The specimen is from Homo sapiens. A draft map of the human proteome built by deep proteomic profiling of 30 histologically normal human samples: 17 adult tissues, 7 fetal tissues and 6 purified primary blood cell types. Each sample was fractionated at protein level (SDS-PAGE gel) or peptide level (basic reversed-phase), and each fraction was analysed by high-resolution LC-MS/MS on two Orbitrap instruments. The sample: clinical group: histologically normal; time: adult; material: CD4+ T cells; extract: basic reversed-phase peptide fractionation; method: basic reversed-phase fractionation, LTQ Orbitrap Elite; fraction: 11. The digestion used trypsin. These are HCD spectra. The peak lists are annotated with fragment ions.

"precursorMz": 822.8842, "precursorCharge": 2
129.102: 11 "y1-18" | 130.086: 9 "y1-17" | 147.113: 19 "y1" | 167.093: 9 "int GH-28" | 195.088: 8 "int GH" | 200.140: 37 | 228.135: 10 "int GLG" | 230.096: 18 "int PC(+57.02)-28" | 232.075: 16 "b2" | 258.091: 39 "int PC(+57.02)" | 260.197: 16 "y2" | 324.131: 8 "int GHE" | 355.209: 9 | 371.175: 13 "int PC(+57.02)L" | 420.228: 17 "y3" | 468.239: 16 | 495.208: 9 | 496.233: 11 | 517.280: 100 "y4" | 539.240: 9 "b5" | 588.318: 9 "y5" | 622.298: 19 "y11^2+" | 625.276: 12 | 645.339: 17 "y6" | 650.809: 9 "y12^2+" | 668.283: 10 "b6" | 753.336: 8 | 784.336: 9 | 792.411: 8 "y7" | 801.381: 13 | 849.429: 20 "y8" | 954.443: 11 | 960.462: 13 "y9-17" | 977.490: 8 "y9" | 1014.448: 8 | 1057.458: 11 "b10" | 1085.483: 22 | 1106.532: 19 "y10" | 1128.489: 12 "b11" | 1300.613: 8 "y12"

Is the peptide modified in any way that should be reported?
Yes. Present: carbamylation on the N-terminus and carbamidomethylation on C13.

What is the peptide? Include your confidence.
  (+43.01)-MGLGHEQGFGAPC(+57.02)LK [99%]

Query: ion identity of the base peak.
What appears at m/z 517.280 is y4, namely the last 4 residues (PCLK), charge 1+.